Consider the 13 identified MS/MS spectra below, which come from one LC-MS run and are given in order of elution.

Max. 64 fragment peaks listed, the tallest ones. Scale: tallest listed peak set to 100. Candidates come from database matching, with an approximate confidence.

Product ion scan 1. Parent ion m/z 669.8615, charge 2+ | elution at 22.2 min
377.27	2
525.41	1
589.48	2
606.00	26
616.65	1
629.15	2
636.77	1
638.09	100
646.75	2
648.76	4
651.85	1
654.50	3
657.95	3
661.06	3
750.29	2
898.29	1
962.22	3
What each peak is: 750.29 (y4), 661.06 (p-18(2+))
Candidate peptides:
* [+229.1629]-M[+15.9949]PDM[+15.9949]NIK[+229.1629] (prob. 90%)
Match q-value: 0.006 | Measured neutral mass: 1337.708 Da

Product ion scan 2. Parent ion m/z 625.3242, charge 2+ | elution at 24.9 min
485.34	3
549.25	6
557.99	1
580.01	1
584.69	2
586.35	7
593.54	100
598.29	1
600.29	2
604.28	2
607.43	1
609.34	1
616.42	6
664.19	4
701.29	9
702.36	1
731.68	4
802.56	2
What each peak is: 549.25 (y4), 664.19 (y5 +D), 586.35 (b3 +[+229.1629]-QLD), 701.29 (b4 +D), 616.42 (p-18(2+)), 702.36 (b4 13C)
Candidate peptides:
* [+229.1629]-QLDDLNM[+15.9949]R (prob. 90%)
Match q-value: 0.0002 | Measured neutral mass: 1248.634 Da

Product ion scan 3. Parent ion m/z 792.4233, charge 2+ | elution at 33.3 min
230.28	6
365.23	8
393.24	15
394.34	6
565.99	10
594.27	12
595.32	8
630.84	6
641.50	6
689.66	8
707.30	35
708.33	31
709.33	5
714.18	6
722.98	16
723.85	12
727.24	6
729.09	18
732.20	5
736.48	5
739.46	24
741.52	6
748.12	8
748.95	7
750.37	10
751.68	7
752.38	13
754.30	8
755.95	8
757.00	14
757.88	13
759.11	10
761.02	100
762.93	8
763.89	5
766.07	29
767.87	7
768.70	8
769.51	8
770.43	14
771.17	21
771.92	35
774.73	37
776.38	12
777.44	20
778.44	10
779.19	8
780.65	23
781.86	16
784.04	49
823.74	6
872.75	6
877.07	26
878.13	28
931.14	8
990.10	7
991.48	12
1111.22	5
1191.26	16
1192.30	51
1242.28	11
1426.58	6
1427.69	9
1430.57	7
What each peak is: 594.27 (y5), 707.30 (y6 +L), 1191.26 (y12), 393.24 (b1 +[+229.1629]-Y), 877.07 (b7), 365.23 (a1), 784.04 (p-17(2+)), 394.34 (b1 13C)
Candidate peptides:
* [+229.1629]-YPGSGADLPPPQR (prob. 90%)
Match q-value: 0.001 | Measured neutral mass: 1582.832 Da

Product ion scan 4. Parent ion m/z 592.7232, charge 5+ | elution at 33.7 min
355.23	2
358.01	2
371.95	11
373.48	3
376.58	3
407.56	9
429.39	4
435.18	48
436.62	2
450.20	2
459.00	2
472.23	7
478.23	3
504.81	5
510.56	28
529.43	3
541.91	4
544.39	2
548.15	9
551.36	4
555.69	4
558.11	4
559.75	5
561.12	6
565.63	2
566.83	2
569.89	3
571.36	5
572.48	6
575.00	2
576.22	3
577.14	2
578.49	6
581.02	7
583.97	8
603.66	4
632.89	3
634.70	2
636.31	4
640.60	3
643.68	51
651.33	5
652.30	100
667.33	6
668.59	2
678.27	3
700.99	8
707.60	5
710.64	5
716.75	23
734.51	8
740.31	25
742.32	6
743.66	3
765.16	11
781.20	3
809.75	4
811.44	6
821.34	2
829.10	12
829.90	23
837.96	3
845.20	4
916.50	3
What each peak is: 667.33 (y4), 652.30 (y10(2+)), 435.18 (y10(3+)), 740.31 (y16(3+)), 742.32 (b5), 829.90 (b11(2+)), 716.75 (y11(2+) or y15(3+)), 765.16 (b10(2+) or b17(3+))
Candidate peptides:
* [+229.1629]-VAENVADK[+229.1629]NEEPSSNHIPHGK[+229.1629] (prob. 99%)
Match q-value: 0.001 | Measured neutral mass: 2958.580 Da

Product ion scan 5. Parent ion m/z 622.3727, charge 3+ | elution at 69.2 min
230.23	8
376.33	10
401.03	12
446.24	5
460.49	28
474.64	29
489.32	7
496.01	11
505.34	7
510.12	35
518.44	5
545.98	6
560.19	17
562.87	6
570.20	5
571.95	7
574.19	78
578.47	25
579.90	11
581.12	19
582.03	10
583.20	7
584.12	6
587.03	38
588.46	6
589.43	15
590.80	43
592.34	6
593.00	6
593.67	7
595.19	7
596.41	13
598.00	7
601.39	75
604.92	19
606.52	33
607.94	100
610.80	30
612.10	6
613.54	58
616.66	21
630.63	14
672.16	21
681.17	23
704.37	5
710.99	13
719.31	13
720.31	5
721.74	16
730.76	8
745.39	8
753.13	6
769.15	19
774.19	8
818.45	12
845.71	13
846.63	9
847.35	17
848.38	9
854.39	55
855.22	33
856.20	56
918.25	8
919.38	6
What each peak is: 505.34 (y5), 606.52 (y6 +T), 719.31 (y7 +L), 847.35 (y8 +Q), 590.80 (y11(2+) +NFA), 769.15 (y12(2+) +K[+229.1629]), 401.03 (b3(2+) +[+229.1629]-VK[+229.1629]N), 474.64 (b4(2+) +F), 510.12 (b5(2+) +A), 574.19 (b6(2+) +Q), 630.63 (b7(2+) +L), 681.17 (b8(2+) +T), 774.19 (b10(2+) +VS), 672.16 (b8-18(2+)), 616.66 (p-18(3+)), 720.31 (y7 13C), 848.38 (y8 13C)
Candidate peptides:
* [+229.1629]-VK[+229.1629]NFAQLTVSGSR (prob. 99%)
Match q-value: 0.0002 | Measured neutral mass: 1864.096 Da

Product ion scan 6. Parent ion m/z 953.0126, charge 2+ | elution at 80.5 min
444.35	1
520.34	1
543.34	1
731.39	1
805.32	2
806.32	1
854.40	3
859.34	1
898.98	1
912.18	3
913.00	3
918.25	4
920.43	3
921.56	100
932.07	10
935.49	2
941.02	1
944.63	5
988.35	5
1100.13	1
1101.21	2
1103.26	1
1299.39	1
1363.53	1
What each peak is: 932.07 (b5), 944.63 (p-17(2+))
Candidate peptides:
* [+229.1629]-YTM[+15.9949]YQNQLLEK[+229.1629] (prob. 90%)
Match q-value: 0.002 | Measured neutral mass: 1904.011 Da

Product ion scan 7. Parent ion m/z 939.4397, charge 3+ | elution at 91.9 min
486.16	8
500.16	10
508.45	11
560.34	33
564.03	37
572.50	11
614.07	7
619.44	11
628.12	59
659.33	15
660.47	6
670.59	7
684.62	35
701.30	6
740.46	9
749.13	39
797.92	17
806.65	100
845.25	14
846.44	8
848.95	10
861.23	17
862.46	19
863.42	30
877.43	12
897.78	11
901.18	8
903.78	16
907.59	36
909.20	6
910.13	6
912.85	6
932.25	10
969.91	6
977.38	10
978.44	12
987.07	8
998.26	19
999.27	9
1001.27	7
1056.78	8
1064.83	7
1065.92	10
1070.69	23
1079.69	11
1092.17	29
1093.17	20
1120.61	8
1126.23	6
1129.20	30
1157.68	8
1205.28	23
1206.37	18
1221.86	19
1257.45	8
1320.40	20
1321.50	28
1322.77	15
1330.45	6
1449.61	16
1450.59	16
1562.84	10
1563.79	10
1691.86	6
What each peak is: 560.34 (y5), 659.33 (y6 +V), 845.25 (y7 +W), 932.25 (y8 +S), 1092.17 (y9 +C[+57.0215]), 1205.28 (y10 +L), 1320.40 (y11 +D), 1449.61 (y12 +E), 978.44 (y16(2+)), 486.16 (b2 +[+229.1629]-QQ), 701.30 (b4 +NT), 861.23 (b5 +C[+57.0215]), 998.26 (b6 +H), 1126.23 (b7 +Q), 564.03 (b7(2+)), 628.12 (b8(2+) +Q), 684.62 (b9(2+) +L), 749.13 (b10(2+) +E), 806.65 (b11(2+) +D), 1079.69 (b15(2+)), 1129.20 (b16(2+) +V), 1257.45 (b19(2+) +GQA), 1321.50 (b20(2+) +E), 977.38 (b14-18(2+)), 660.47 (y6 13C), 846.44 (y7 13C), 999.27 (b6 13C), 1093.17 (y9 13C), 1206.37 (y10 13C), 1450.59 (y12 13C)
Candidate peptides:
* [+229.1629]-QQNTC[+57.0215]HQQLEDLC[+57.0215]SWVGQAER (prob. 99%)
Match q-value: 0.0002 | Measured neutral mass: 2815.297 Da

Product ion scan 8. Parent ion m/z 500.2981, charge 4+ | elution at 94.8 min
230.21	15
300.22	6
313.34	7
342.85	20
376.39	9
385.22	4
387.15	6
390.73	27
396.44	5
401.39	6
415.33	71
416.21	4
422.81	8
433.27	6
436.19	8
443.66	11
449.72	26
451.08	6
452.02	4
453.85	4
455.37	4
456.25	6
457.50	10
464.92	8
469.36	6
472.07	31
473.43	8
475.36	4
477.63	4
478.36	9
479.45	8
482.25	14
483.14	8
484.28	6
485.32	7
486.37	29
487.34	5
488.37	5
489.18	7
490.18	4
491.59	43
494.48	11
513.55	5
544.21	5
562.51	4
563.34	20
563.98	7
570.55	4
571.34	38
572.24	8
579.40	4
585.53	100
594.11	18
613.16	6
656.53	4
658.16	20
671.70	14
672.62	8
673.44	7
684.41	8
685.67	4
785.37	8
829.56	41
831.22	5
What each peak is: 472.07 (y3 +C[+57.0215]HR), 829.56 (y6 +PFI), 415.33 (y6(2+)), 594.11 (y7(2+) +K[+229.1629]), 658.16 (y8(2+) +Q), 571.34 (b3 +[+229.1629]-IEV), 684.41 (b4 +L), 585.53 (b6(2+) +QK[+229.1629]), 572.24 (b3 13C)
Candidate peptides:
* [+229.1629]-IEVLQK[+229.1629]PFIC[+57.0215]HR (prob. 98%)
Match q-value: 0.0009 | Measured neutral mass: 1997.163 Da

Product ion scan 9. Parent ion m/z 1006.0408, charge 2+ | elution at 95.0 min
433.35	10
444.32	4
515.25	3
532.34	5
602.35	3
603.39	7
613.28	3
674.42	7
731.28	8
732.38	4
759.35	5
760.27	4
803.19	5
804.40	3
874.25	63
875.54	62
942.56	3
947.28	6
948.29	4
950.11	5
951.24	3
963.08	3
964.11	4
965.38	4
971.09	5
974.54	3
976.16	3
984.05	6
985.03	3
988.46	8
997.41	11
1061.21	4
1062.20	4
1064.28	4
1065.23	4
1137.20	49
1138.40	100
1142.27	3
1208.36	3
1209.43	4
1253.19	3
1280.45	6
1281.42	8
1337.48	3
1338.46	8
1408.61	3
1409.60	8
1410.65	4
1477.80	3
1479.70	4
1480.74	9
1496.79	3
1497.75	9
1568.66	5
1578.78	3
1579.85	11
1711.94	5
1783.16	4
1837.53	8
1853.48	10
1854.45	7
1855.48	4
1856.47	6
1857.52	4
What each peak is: 433.35 (y2 +GK[+229.1629]), 532.34 (y3 +V), 603.39 (y4 +A), 674.42 (y5 +A), 803.19 (y6 +E), 1280.45 (y10), 1409.60 (y11 +E), 1496.79 (y12 +S), 602.35 (b4), 731.28 (b5 +E), 947.28 (b7 +SE), 1208.36 (b9 +NF), 1337.48 (b10 +E), 1408.61 (b11 +A), 1578.78 (b13 +AV), 732.38 (b5 13C), 948.29 (b7 13C), 1410.65 (y11 13C)
Candidate peptides:
* [+229.1629]-ATLSESENFEAAVGK[+229.1629] (prob. 90%)
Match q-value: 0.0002 | Measured neutral mass: 2010.067 Da

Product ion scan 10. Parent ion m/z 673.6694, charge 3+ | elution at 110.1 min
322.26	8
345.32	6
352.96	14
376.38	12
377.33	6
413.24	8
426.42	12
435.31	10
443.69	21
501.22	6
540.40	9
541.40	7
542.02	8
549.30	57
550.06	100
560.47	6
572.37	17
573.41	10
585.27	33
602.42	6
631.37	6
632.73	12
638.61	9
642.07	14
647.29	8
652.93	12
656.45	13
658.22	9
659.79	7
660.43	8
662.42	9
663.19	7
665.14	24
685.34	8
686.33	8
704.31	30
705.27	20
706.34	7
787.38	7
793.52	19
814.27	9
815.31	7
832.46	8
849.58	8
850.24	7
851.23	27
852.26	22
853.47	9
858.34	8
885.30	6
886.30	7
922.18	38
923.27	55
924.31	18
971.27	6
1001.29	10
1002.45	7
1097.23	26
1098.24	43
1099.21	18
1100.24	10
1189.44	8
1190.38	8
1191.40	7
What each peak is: 322.26 (y2 +FR), 435.31 (y3 +I), 572.37 (y4 +H), 685.34 (y5 +L), 814.27 (y6 +E), 885.30 (y7 +A), 443.69 (y7(2+)), 549.30 (y9(2+) +PD), 585.27 (y10(2+) +A), 658.22 (y11(2+) +F), 647.29 (b3 +[+229.1629]-EC[+57.0215]Q), 704.31 (b4 +G), 851.23 (b5 +F), 922.18 (b6 +A), 849.58 (b13(2+)), 923.27 (b14(2+) +F), 540.40 (y9-18(2+)), 686.33 (b4-18)
Candidate peptides:
* [+229.1629]-EC[+57.0215]QGFAPDAELHIFR (prob. 99%)
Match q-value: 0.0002 | Measured neutral mass: 2017.986 Da

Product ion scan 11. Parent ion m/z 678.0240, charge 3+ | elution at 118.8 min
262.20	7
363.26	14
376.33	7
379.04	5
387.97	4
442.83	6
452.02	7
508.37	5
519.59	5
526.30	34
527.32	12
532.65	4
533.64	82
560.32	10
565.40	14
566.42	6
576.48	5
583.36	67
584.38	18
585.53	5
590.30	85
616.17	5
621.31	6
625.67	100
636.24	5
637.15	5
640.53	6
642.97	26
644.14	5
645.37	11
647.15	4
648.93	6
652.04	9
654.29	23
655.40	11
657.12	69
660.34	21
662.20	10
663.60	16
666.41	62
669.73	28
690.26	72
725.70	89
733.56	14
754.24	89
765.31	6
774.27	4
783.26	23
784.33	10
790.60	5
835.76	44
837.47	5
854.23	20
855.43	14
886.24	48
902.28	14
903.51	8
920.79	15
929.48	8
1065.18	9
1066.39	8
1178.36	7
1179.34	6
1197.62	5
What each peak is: 262.20 (y2 +SR), 363.26 (y3 +T), 526.30 (y4 +Y), 583.36 (y5 +G), 654.29 (y6 +A), 783.26 (y7 +E), 854.23 (y8 +A), 560.32 (b3 +[+229.1629]-TTQ), 774.27 (b5 +IT), 902.28 (b6 +Q), 590.30 (b8(2+) +YL), 625.67 (b9(2+) +A), 690.26 (b10(2+) +E), 725.70 (b11(2+) +A), 754.24 (b12(2+) +G), 835.76 (b13(2+) +Y), 886.24 (b14(2+) +T), 929.48 (b15(2+) +S), 508.37 (y4-18), 636.24 (y6-18), 765.31 (y7-18), 645.37 (a4), 527.32 (y4 13C), 584.38 (y5 13C), 784.33 (y7 13C), 855.43 (y8 13C)
Candidate peptides:
* [+229.1629]-TTQITQYLAEAGYTSR (prob. 99%)
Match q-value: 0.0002 | Measured neutral mass: 2031.050 Da

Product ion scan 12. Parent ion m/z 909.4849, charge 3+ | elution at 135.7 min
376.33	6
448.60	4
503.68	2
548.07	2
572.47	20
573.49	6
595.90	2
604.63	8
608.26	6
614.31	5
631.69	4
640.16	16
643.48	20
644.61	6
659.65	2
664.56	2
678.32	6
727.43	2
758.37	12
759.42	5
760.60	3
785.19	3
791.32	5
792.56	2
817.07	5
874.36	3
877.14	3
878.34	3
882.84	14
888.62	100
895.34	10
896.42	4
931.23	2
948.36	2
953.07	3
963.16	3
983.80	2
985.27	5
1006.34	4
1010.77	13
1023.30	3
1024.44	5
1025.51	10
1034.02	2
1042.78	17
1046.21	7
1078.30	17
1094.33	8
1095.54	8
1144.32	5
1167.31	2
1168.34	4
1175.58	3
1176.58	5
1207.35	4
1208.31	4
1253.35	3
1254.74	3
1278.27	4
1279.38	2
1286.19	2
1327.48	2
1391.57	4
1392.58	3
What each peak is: 376.33 (y1 +K[+229.1629]), 572.47 (y3 +PV), 643.48 (y4 +A), 758.37 (y5 +D), 895.34 (y6 +H), 1094.33 (y8 +AQ), 1025.51 (y17(2+)), 678.32 (b3 +[+229.1629]-M[+15.9949]WD), 791.32 (b4 +L), 878.34 (b5 +S), 1391.57 (b10), 817.07 (b12(2+) +QI), 1042.78 (b16(2+)), 1078.30 (b17(2+) +A), 604.63 (y9(2+) or b8(2+)), 640.16 (y16-18(3+) or b9(2+)), 573.49 (y3 13C), 644.61 (y4 13C), 759.42 (y5 13C), 896.42 (y6 13C), 1392.58 (b10 13C)
Candidate peptides:
* [+229.1629]-M[+15.9949]WDLSSNQAIQIAQHDAPVK[+229.1629] (prob. 99%)
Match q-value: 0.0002 | Measured neutral mass: 2725.433 Da

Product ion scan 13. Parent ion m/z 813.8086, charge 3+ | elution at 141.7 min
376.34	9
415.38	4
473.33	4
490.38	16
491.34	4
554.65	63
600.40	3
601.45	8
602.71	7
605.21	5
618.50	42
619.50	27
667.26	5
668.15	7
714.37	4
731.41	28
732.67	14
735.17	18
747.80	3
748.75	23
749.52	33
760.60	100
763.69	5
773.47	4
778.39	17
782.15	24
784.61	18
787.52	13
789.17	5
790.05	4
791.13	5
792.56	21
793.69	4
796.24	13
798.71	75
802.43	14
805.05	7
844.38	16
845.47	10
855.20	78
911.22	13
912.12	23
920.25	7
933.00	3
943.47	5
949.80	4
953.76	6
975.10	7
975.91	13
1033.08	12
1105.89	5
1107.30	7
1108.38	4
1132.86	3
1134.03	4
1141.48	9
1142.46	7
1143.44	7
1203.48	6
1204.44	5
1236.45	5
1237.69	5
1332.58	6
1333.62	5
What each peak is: 376.34 (y1 +K[+229.1629]), 490.38 (y2 +N), 618.50 (y3 +Q), 731.41 (y4 +L), 844.38 (y5 +L), 943.47 (y6 +V), 415.38 (b3(2+) +[+229.1629]-LK[+229.1629]E), 554.65 (b5(2+) +YD), 748.75 (b8(2+) +EPY), 798.71 (b9(2+) +V), 855.20 (b10(2+) +L), 975.91 (b12(2+) +LQ), 473.33 (y2-17), 600.40 (y3-18), 601.45 (y3-17), 491.34 (y2 13C), 845.47 (y5 13C)
Candidate peptides:
* [+229.1629]-LK[+229.1629]EYDEPYVLLQNK[+229.1629] (prob. 99%)
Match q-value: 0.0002 | Measured neutral mass: 2438.404 Da

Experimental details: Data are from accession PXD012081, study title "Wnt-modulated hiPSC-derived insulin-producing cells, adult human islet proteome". The sample under study is from Homo sapiens. Cells and islets lysed, FASP digestion, TMT 11-plex labelling, offline basic pH reversed-phase fractionation into 12 fractions; nanoLC (Accucore C18, 2.5 h gradient) on Orbitrap Fusion with multi-notch SPS-MS3 quantification. Sample details: run type: fraction series; material: hiPSC-derived pancreatic endocrine cells and adult pancreatic islets (mixed in TMT pool); extract: basic pH reversed-phase peptide fraction. Protease for the digest: trypsin. How were the spectra acquired? On Orbitrap Fusion, using CID. Low-resolution MS/MS; allow 0.5 m/z on fragment masses.